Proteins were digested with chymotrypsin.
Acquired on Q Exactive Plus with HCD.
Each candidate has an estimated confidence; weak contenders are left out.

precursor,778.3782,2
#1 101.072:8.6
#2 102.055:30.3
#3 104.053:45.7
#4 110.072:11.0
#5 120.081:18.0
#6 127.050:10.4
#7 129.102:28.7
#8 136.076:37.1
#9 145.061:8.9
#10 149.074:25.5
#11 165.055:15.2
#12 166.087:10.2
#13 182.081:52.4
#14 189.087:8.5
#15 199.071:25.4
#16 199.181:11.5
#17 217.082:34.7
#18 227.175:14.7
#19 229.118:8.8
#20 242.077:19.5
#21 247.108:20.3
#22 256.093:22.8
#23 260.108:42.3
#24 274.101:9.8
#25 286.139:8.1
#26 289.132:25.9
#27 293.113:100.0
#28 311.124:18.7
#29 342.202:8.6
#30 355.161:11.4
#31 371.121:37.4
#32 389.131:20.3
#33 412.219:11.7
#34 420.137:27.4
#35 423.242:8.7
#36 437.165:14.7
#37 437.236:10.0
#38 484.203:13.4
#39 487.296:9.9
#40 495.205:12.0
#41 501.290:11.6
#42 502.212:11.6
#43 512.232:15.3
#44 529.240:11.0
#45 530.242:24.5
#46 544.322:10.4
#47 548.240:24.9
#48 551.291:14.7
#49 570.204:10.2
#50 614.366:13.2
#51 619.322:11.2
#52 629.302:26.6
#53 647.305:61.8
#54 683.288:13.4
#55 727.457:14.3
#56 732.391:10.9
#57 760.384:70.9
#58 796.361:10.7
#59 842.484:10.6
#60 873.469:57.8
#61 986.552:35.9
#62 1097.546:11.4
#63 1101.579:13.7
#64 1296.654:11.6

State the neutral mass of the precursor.
The value is 1554.742 Da, the product of (m/z − 1.00728) and 2.

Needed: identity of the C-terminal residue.
Tyrosine, written Y.

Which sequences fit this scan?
{"MQC(+57.02)KVILLDGSEY": "99%"}

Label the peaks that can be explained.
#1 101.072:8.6 imm Q
#2 102.055:30.3 imm E
#3 104.053:45.7 imm M
#4 110.072:11.0 n/a
#5 120.081:18.0 n/a
#6 127.050:10.4 internal-GS-H2O
#7 129.102:28.7 n/a
#8 136.076:37.1 imm Y
#9 145.061:8.9 internal-GS
#10 149.074:25.5 n/a
#11 165.055:15.2 n/a
#12 166.087:10.2 n/a
#13 182.081:52.4 y1+
#14 189.087:8.5 internal-SE-CO
#15 199.071:25.4 internal-SE-H2O
#16 199.181:11.5 internal-IL-CO
#17 217.082:34.7 internal-SE
#18 227.175:14.7 internal-IL
#19 229.118:8.8 internal-LD
#20 242.077:19.5 n/a
#21 247.108:20.3 n/a
#22 256.093:22.8 internal-GSE-H2O
#23 260.108:42.3 b2+
#24 274.101:9.8 internal-GSE
#25 286.139:8.1 internal-LDG
#26 289.132:25.9 internal-C(+57.02)K
#27 293.113:100.0 y2-H2O+
#28 311.124:18.7 y2+
#29 342.202:8.6 internal-LLD
#30 355.161:11.4 n/a
#31 371.121:37.4 n/a
#32 389.131:20.3 internal-DGSE
#33 412.219:11.7 n/a
#34 420.137:27.4 b3+
#35 423.242:8.7 n/a
#36 437.165:14.7 y4-H2O+
#37 437.236:10.0 b7++
#38 484.203:13.4 n/a
#39 487.296:9.9 n/a
#40 495.205:12.0 n/a
#41 501.290:11.6 n/a
#42 502.212:11.6 n/a
#43 512.232:15.3 n/a
#44 529.240:11.0 n/a
#45 530.242:24.5 n/a
#46 544.322:10.4 n/a
#47 548.240:24.9 n/a
#48 551.291:14.7 b9++
#49 570.204:10.2 y5+
#50 614.366:13.2 n/a
#51 619.322:11.2 n/a
#52 629.302:26.6 n/a
#53 647.305:61.8 b5+
#54 683.288:13.4 y6+
#55 727.457:14.3 n/a
#56 732.391:10.9 a6+
#57 760.384:70.9 b6+
#58 796.361:10.7 n/a
#59 842.484:10.6 n/a
#60 873.469:57.8 b7+
#61 986.552:35.9 b8+
#62 1097.546:11.4 n/a
#63 1101.579:13.7 b9+
#64 1296.654:11.6 y11+